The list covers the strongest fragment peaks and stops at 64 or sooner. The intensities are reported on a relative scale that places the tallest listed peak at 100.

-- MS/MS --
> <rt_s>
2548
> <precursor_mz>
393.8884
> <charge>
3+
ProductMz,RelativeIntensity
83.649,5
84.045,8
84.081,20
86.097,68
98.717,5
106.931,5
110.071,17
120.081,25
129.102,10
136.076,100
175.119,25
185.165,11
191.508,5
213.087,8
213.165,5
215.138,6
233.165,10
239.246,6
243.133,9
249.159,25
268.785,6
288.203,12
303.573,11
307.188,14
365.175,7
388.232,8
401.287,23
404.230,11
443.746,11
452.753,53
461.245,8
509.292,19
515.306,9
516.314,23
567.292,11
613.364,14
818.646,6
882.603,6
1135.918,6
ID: KQFYPDLIR
Chance of being right: 99%
Other possibilities: none found
Modified residues: none; Elemental formula: C56H86N14O14; Intensity explained: 57%; Bonds covered: 6 of 8; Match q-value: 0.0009; Protein's organism: Bos taurus; Precursor neutral mass: 1178.643 Da; Order taken from the database: K1-F3
Fragment assignments:
84.045 immonium Q-NH3
84.081 immonium K-NH3
86.097 immonium L/I
120.081 b2-H2O^2
136.076 immonium Y
175.119 y1
213.087 internal PD
288.203 y2
307.188 y5^2
401.287 y3
404.230 b3
516.314 y4
567.292 b4
613.364 y5

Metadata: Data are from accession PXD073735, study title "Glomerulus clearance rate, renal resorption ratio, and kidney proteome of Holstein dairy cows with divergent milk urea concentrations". Sample origin: Bos taurus. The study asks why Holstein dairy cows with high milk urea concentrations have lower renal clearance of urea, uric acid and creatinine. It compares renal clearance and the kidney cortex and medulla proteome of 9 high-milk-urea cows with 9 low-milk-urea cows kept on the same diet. Sample conditions: strain: German Holstein; material: kidney cortex and medulla; medium: total mixed ration, 15% crude protein. Proteins were subjected to digestion with trypsin. Analysis was carried out on Q Exactive HF.